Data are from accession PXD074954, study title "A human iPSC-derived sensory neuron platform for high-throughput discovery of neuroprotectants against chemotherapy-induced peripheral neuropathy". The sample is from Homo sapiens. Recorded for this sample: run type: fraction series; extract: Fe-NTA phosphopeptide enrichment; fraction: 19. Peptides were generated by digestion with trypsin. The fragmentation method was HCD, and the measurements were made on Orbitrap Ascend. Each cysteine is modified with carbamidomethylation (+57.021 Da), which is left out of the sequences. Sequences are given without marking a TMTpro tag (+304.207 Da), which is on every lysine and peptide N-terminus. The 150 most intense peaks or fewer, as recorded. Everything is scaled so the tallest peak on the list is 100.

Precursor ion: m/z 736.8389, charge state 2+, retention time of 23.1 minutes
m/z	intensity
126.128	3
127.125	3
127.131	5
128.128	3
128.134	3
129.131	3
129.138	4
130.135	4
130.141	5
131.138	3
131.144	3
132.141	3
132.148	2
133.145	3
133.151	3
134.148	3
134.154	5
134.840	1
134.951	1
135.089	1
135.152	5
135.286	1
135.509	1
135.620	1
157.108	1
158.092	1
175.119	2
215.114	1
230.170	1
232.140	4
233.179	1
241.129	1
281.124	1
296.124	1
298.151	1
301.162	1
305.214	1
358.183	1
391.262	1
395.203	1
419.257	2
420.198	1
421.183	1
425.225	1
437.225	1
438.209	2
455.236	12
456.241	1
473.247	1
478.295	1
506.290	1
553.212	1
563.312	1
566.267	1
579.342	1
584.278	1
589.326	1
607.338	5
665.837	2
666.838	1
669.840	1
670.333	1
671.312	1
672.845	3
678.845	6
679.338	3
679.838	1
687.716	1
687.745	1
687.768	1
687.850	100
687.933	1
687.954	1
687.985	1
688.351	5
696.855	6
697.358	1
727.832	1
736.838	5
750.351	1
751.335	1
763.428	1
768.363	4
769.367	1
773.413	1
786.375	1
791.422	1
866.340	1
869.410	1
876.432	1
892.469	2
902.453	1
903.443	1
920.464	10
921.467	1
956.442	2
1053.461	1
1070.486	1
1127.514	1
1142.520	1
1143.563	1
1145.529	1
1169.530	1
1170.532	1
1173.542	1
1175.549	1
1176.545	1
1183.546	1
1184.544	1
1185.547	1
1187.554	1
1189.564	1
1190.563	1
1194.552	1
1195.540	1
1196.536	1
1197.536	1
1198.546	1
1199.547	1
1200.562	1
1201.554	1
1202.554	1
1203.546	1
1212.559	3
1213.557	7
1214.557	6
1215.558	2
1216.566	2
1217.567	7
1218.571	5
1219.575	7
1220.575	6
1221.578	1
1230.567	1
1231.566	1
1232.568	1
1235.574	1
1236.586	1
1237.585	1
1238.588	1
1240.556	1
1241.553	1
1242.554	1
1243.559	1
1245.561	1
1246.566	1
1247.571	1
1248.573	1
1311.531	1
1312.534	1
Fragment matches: 175.12 [y1+ +R] | 232.14 [y2+ +G] | 553.21 [y5+ +PGS(ph)] | 866.34 [y8+ +PSE] | 419.26 [b1+ +N] | 506.29 [b2+ +S] | 607.34 [b3+ +T] | 791.42 [b5+ +PS] | 920.46 [b6+ +E] | 157.11 [y1-H2O+] | 158.09 [y1-NH3+] | 215.11 [y2-NH3+] | 301.16 [y3-H3PO4+] | 358.18 [y4-H3PO4+] | 455.24 [y5-H3PO4+] | 584.28 [y6-H3PO4+] | 671.31 [y7-H3PO4+] | 768.36 [y8-H3PO4+] | 869.41 [y9-H3PO4+] | 956.44 [y10-H3PO4+] | 589.33 [b3-H2O+] | 773.41 [b5-H2O+] | 902.45 [b6-H2O+] | 903.44 [b6-NH3+] | 1143.56 [b9-H3PO4+] | 391.26 [a1+] | 478.30 [a2+] | 579.34 [a3+] | 763.43 [a5+] | 892.47 [a6+] | 687.85 [parent-H3PO4++] | 727.83 [parent-H2O++] | 736.84 [parent++] | 305.21 [cleaved tag] | 126.13 [tag reporter] | 127.13 [tag reporter] | 127.13 [tag reporter] | 128.13 [tag reporter] | 128.13 [tag reporter] | 129.13 [tag reporter] | 129.14 [tag reporter] | 130.14 [tag reporter] | 130.14 [tag reporter] | 131.14 [tag reporter] | 131.14 [tag reporter] | 132.14 [tag reporter] | 132.15 [tag reporter] | 133.15 [tag reporter] | 133.15 [tag reporter] | 134.15 [tag reporter] | 134.15 [tag reporter] | 135.15 [tag reporter] | 456.24 [y5-H3PO4+ M+1] | 769.37 [y8-H3PO4+ M+1] | 921.47 [b6+ M+1]
Leading candidate: NSTPSEPGS(ph)GR (prob. 99%)
PTMs: phosphorylation on S9
Elemental formula: C50[13C]7H95N16[15N]2O25P
Monoisotopic mass: 1471.6629 Da
Taxon: Homo sapiens
Measured neutral mass: 1471.663 Da
Order not fixed by the main ion series: P4-S5, P7-S9